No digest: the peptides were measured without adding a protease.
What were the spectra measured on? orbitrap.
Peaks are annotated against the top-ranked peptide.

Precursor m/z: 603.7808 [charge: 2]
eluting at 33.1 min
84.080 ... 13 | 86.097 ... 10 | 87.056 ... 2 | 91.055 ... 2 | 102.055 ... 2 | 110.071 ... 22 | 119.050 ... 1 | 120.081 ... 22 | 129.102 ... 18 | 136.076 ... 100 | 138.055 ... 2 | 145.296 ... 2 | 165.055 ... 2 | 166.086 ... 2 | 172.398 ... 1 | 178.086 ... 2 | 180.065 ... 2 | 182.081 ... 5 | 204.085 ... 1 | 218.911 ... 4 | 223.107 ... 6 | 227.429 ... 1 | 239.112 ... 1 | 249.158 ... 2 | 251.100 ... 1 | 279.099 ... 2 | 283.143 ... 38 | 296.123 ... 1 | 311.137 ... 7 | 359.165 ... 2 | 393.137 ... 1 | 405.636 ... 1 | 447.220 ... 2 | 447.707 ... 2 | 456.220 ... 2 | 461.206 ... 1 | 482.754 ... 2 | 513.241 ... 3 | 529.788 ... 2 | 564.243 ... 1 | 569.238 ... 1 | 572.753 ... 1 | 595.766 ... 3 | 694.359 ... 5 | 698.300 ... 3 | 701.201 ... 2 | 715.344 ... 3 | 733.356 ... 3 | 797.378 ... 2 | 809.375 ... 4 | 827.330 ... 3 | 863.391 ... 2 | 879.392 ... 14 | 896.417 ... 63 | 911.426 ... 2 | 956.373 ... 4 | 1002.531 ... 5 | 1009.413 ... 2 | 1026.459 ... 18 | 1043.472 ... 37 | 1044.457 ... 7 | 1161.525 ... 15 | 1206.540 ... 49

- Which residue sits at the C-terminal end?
  Y, that is, tyrosine.

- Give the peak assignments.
  182.081: y1 +Y
296.123: y2 +N
694.359: y5 +RKN
896.417: y7 +SD
311.137: b2 +YF
911.426: b7
456.220: b7^2
513.241: b8^2 +N
279.099: y2-17
393.137: y3-17
879.392: y7-17
1026.459: y8-17
447.707: b7-17^2
283.143: a2
1206.540: p
359.165: internal-SDR
84.080: immonium K-17
87.056: immonium N
120.081: immonium F
136.076: immonium Y

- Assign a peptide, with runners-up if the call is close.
  YFSDRKNNY (near certain, 99%)

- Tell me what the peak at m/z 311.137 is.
  m/z 311.137 is identified as b2, representing the first 2 residues (YF), charge 1+.